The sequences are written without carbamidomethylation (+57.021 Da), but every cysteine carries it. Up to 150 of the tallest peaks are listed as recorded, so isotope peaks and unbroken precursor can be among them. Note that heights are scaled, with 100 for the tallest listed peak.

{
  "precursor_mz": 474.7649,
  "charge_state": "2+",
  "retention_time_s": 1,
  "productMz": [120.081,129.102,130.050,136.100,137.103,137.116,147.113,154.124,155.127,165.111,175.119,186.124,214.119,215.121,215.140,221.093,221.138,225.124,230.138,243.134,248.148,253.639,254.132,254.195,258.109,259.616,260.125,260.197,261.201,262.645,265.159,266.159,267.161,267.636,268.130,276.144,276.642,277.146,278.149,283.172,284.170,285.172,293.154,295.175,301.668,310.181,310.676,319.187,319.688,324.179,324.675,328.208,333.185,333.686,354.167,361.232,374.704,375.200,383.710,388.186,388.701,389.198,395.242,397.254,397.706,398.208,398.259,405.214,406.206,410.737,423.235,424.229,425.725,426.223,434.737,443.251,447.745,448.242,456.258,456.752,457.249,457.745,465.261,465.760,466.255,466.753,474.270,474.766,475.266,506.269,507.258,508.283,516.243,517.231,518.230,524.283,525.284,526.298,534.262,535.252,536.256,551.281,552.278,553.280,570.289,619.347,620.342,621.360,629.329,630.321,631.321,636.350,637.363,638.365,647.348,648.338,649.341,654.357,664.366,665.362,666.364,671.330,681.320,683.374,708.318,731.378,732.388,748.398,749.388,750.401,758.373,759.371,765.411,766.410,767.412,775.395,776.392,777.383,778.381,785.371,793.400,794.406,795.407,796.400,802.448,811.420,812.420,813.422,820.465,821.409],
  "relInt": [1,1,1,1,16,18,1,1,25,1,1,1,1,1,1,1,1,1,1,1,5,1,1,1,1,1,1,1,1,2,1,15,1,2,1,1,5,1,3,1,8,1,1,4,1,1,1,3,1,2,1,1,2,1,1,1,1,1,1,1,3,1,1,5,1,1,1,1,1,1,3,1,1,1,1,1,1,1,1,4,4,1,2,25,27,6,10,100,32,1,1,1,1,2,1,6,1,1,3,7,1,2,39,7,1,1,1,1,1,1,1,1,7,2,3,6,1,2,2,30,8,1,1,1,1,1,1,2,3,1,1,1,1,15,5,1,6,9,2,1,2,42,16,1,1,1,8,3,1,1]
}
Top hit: QR(+10.01)QELEK(+8.01) - near certain
Modifications: a heavy SILAC label on R2 and a heavy SILAC label on K7 | Formula: C26[13C]12H67N7[15N]6O14 | Precursor error: -0.3 ppm | Share of listed intensity explained: 82% | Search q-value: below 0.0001 | Source protein: Myosin-9 (MYH9, P35579) | Location: 1042-1048 | Measured neutral mass: 947.515 Da | Residues the ladder does not order: none
Matched peaks: 137.116 -> y1-H2O; 155.127 -> y1; 215.140 -> int(EL-CO); 225.124 -> int(EL-H2O); 243.134 -> int(EL); 258.109 -> int(QE); 266.159 -> y2-H2O; 267.161 -> y2-H2O M+1; 267.636 -> b4-H2O(2+); 268.130 -> b4-NH3(2+); 276.642 -> b4(2+); 277.146 -> b4(2+) M+1; 278.149 -> b2-NH3; 284.170 -> y2; 285.172 -> y2 M+1; 295.175 -> b2; 324.179 -> b5-H2O(2+); 324.675 -> b5-NH3(2+); 333.185 -> b5(2+); 333.686 -> b5(2+) M+1; 388.701 -> b6-H2O(2+); 395.242 -> a3; 397.254 -> y3; 397.706 -> b6(2+); 398.208 -> b6(2+) M+1; 398.259 -> y3 M+1; 406.206 -> b3-NH3; 410.737 -> y6(2+); 423.235 -> b3; 465.760 -> precursor-H2O(2+); 466.255 -> precursor-NH3(2+); 466.753 -> precursor-NH3(2+) M+1; 474.766 -> precursor(2+); 475.266 -> precursor(2+) M+1; 508.283 -> y4-H2O; 524.283 -> a4; 525.284 -> a4 M+1; 526.298 -> y4; 534.262 -> b4-H2O; 535.252 -> b4-NH3; 536.256 -> b4-NH3 M+1; 552.278 -> b4; 553.280 -> b4 M+1; 636.350 -> y5-H2O; 637.363 -> a5; 638.365 -> a5 M+1; 647.348 -> b5-H2O; 648.338 -> b5-NH3; 649.341 -> b5-NH3 M+1; 654.357 -> y5; 665.362 -> b5; 666.364 -> b5 M+1; 766.410 -> a6; 767.412 -> a6 M+1; 776.392 -> b6-H2O; 777.383 -> b6-NH3; 778.381 -> b6-NH3 M+1; 794.406 -> b6; 795.407 -> b6 M+1; 802.448 -> y6-H2O; 820.465 -> y6

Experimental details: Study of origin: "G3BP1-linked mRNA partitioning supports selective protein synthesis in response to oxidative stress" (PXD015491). Taxon: Homo sapiens. Sample conditions: strain: PC-3; material: cells; extract: streptavidin pull-down of APEX-biotinylated proteins; silac mix: light empty-vector APEX control and heavy APEX-G3BP1. The peptides come from proteins digested with trypsin. The fragmentation method was HCD, and the measurements were made on Orbitrap Fusion Lumos.